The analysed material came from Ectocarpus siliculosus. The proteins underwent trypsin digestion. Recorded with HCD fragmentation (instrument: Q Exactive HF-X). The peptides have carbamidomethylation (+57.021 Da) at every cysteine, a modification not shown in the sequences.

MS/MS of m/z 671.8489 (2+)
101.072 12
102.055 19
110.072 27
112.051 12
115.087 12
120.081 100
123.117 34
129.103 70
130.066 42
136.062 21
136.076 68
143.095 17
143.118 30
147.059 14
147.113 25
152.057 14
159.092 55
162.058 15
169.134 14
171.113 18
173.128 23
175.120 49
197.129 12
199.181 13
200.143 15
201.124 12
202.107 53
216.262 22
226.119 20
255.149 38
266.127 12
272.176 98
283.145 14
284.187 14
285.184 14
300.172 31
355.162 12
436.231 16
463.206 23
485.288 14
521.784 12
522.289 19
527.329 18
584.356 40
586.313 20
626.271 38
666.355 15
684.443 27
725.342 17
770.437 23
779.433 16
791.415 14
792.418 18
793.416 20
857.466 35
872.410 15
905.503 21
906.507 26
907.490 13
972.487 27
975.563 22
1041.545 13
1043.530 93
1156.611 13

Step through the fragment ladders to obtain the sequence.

Precursor: m/z 671.8489; charge: 2+; neutral mass: 1341.683 Da.

y series from the C-terminal end, starting value H2O + H+ (19.018):
y1 175.120: +156.102 = R
y ion 527.329: +352.209 = unidentified residues
y ion 584.356: +57.027 = G
y ion 770.437: +186.081 = W
y ion 857.466: +87.029 = S
y ion 972.487: +115.021 = D
y ion 1043.530: +71.043 = A
y ion 1156.611: +113.081 = L/I
From the final y ion to the full peptide (MH+): 186.08 = W

The steps fix WLADSWG[352.209 Da]R, where a mass stands for residues that they leave open. L stands for leucine or isoleucine, which have the same mass.

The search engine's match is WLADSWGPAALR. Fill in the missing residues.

352.209 = PAAL (calculated 352.211)
Its calculated mass is 1341.683 Da, and the precursor gives 1341.683.

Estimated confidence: 0.99
Identified fragments:
272.176	a(2)
1043.530	y(10)
159.092	Imm-W
175.120	y(1)
584.356	y(6)
857.466	y(8)
300.172	b(2)
972.487	y(9)
770.437	y(7)
226.119	int. GPA
527.329	y(5)
1156.611	y(11)